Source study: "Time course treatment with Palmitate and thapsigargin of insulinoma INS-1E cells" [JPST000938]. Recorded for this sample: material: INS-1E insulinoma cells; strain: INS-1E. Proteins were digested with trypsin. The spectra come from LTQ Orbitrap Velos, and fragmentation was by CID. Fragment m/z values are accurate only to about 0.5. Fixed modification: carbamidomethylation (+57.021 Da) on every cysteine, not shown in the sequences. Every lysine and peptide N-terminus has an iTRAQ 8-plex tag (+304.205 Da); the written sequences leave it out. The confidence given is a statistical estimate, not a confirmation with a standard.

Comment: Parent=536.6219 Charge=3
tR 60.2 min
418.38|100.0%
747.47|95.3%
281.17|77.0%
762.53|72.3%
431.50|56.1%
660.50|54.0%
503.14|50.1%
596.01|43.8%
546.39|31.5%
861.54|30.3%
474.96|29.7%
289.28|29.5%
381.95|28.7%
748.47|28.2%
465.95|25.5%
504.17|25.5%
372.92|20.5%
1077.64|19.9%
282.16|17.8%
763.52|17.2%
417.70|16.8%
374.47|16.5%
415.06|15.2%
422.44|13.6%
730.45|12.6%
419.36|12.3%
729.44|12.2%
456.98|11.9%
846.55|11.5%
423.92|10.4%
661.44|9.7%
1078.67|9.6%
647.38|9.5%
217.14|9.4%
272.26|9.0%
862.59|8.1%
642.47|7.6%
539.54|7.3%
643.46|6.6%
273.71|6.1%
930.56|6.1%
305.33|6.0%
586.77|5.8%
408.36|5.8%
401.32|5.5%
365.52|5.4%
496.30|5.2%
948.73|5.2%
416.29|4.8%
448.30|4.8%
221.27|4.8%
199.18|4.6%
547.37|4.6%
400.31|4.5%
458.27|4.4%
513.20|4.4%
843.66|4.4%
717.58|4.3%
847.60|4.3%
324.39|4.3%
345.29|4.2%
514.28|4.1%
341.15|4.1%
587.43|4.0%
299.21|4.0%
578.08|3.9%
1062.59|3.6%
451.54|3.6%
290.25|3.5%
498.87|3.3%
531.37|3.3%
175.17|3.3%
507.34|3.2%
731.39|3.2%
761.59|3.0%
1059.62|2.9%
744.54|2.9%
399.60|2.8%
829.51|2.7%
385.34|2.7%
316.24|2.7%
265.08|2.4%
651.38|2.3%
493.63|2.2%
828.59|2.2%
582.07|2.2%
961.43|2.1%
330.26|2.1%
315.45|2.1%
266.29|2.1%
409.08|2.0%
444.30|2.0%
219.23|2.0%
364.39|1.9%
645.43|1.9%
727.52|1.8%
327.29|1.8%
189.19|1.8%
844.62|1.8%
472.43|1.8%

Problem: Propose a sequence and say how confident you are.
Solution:
#1 LQTDVSELENR	very high

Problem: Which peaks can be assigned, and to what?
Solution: 175.17 = y1 | 272.26 = y2-NH3 | 289.28 = y2 | 374.47 = y6^2 | 381.95 = b4^2 | 400.31 = y3-H2O | 401.32 = y3-NH3 | 418.38 = b1 or y3 | 422.44 = b5-H2O^2 | 423.92 = y7^2 | 431.50 = b5^2 | 465.95 = b6-H2O^2 | 474.96 = b6^2 | 531.37 = y4 | 546.39 = b2 | 547.37 = b2 13C | 596.01 = y10^2 or b8^2 | 647.38 = b3 | 660.50 = y5 or b9^2 | 729.44 = y6-H2O | 730.45 = y6-NH3 | 731.39 = y6-NH3 13C | 744.54 = b4-H2O | 747.47 = y6 | 748.47 = y6 13C | 762.53 = b4 | 763.52 = b4 13C | 846.55 = y7 | 847.60 = y7 13C | 861.54 = b5 | 862.59 = b5 13C | 948.73 = b6 | 1059.62 = b7-H2O | 1062.59 = y9 | 1077.64 = b7 | 1078.67 = b7 13C